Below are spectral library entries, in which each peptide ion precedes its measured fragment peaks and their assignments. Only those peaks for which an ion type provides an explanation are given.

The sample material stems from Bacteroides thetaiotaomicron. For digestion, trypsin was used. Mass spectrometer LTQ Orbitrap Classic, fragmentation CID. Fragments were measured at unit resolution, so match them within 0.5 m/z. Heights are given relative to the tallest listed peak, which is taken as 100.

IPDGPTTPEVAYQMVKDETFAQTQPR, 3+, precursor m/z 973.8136
501.40	5	y(4)
629.36	10	y(5)
661.11	10	y(11)^2+
664.46	5	b(7)-H2O
685.50	4	b(13)^2+
700.43	17	y(6)
750.90	7	b(14)^2+
847.48	13	y(7)
848.53	5	y(7) 13C
921.87	15	b(17)^2+ or y(15)^2+
936.54	100	y(25)^3+
948.64	11	y(8)
949.59	4	y(8) 13C
1006.65	5	y(17)^2+
1007.52	7	b(10)
1078.65	18	b(11)
1079.55	8	b(11) 13C
1119.90	81	y(19)^2+
1170.07	6	y(20)^2+
1192.62	36	y(10)
1193.67	16	y(10) 13C
1220.89	5	y(21)^2+
1269.46	29	y(22)^2+
1297.66	14	y(23)^2+
1320.70	16	y(11)
1321.72	8	y(11) 13C
1324.94	10	b(24)^2+
1355.60	29	y(24)^2+
1419.82	5	y(12)
1420.90	3	y(12) 13C
How sure: very strong